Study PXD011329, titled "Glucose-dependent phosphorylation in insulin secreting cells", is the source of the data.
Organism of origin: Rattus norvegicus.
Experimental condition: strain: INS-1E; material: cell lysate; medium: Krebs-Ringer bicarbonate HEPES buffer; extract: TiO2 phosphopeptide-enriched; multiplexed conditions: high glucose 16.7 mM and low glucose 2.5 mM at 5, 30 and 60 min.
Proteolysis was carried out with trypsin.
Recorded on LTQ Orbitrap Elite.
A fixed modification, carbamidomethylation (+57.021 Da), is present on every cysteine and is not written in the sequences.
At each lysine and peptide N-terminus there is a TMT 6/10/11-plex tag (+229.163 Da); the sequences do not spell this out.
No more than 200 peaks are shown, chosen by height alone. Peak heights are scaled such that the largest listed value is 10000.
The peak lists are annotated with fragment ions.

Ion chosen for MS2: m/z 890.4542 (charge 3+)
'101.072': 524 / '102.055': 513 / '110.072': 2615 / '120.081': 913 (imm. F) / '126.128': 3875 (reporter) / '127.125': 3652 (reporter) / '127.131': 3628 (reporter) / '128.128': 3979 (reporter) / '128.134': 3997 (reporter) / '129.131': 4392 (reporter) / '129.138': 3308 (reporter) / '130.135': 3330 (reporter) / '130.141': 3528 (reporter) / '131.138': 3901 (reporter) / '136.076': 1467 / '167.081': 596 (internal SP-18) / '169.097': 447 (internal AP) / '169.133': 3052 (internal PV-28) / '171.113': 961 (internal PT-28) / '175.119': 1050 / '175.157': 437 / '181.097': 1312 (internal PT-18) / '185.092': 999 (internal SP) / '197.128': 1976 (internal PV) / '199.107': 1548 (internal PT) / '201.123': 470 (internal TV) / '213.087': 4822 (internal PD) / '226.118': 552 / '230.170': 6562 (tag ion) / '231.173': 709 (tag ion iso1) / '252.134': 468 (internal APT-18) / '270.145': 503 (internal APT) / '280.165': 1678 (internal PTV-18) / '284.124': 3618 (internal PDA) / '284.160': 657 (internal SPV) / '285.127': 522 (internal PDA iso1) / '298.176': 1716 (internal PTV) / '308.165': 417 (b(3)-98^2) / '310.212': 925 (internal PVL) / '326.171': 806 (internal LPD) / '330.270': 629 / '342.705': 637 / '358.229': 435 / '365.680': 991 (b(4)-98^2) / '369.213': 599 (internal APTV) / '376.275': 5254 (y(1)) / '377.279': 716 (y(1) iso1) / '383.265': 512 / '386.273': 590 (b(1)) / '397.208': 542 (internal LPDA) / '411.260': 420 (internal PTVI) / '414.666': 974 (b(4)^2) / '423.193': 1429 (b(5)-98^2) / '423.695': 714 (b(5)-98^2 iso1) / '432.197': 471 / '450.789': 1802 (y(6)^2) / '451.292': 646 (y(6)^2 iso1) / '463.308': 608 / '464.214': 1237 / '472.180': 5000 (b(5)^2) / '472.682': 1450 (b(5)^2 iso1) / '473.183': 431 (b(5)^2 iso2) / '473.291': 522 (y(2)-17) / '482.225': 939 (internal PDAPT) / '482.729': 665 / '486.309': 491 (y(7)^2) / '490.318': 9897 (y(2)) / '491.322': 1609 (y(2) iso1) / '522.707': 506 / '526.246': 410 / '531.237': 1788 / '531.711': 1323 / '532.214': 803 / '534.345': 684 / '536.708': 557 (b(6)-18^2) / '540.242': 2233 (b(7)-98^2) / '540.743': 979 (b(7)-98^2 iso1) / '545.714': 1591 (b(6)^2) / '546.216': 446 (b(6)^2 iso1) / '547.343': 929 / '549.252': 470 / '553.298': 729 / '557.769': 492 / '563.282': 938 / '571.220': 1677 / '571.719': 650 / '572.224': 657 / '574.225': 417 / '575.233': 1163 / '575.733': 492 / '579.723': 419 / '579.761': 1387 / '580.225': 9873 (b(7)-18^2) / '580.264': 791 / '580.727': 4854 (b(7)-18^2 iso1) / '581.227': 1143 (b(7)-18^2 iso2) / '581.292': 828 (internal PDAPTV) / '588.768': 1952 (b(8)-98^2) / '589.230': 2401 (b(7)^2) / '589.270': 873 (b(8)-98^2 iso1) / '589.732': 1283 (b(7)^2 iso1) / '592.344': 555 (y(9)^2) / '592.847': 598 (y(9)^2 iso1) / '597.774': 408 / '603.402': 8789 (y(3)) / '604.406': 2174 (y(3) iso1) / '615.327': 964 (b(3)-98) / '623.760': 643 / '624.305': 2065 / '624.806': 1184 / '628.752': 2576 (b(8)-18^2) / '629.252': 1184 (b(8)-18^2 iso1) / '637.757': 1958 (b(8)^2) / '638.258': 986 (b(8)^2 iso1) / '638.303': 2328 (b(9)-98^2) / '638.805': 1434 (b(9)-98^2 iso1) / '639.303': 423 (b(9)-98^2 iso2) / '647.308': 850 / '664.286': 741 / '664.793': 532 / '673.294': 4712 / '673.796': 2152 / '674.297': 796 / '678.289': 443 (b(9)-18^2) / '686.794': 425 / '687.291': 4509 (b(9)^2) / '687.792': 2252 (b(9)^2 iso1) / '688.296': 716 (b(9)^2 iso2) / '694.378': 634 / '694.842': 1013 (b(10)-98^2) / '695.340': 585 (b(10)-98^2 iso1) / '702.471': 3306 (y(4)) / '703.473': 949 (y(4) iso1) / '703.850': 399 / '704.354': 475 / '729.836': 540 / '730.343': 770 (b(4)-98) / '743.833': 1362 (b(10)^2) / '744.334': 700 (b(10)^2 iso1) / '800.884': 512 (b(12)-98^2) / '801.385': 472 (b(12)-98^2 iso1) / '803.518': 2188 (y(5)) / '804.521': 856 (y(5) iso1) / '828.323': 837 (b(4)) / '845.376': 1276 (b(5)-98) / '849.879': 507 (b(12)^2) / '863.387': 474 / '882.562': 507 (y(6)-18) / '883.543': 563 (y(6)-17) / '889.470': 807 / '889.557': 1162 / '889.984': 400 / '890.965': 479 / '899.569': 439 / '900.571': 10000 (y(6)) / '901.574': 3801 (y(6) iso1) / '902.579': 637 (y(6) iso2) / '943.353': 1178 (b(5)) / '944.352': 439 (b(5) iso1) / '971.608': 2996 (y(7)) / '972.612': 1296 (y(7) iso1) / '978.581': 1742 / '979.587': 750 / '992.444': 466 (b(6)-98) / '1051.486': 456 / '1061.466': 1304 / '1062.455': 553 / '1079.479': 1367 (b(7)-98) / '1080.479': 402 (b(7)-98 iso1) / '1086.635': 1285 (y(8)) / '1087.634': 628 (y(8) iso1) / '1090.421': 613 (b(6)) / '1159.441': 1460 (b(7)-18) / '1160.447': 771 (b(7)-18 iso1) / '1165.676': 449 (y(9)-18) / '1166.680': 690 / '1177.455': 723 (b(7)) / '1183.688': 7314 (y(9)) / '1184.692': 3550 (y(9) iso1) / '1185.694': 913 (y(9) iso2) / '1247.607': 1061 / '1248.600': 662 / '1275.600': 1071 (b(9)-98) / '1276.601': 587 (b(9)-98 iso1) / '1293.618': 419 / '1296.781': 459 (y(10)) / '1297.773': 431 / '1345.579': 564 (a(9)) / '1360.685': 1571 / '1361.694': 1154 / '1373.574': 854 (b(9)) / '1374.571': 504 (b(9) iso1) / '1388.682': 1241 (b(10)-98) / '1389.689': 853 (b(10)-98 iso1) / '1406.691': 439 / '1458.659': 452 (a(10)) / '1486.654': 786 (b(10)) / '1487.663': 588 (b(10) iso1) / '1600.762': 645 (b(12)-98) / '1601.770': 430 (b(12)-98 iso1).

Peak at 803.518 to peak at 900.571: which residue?
Difference 97.053, in line with proline (P) (residue mass 97.053).

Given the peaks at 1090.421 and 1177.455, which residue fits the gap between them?
The two peaks differ by 87.034; this matches serine (S), residue mass 87.032.

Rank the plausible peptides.
RCS(+79.97)DDFSPVLPDAPTVINK (prob. 99%)

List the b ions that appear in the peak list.
b1, b4, b5, b6, b7, b8, b9, b10 and b12.

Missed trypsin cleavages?
Uncut after R1; total 1.